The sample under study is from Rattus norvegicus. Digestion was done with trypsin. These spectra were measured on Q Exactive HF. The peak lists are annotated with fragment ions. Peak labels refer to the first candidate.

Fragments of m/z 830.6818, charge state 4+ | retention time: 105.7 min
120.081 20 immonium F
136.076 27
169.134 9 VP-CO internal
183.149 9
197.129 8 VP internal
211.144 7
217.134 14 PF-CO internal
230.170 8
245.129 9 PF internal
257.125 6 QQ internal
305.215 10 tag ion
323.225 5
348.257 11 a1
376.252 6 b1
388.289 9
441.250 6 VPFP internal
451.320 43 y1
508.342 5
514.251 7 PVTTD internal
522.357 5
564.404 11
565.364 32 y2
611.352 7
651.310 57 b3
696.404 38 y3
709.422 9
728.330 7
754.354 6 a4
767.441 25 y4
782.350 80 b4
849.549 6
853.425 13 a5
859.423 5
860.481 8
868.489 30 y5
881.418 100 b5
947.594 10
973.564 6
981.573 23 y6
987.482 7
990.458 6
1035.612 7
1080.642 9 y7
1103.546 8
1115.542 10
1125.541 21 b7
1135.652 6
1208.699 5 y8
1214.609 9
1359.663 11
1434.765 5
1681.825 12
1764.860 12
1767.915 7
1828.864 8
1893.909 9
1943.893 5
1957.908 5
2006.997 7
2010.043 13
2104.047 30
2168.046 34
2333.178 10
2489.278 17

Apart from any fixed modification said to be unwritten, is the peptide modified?
Yes - a TMTpro tag on the N-terminus, carbamidomethylation on C2 and a TMTpro tag on K24.

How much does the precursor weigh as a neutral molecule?
The expression (m/z − 1.00728) × 4 evaluates to 3318.698 Da.

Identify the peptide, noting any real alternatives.
(tmtpro)-AC(cam)DMVPFPVTTDMTLQQVLTAMNK(tmtpro)
Confidence: 0.99

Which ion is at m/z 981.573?
The ion at m/z 981.573 is y6, corresponding to the last 6 residues (LTAMNK), charge 1+.

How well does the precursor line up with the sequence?
Computed m/z 830.6818, giving 0.0 ppm error.

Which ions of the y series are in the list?
y1, y2, y3, y4, y5, y6, y7 and y8.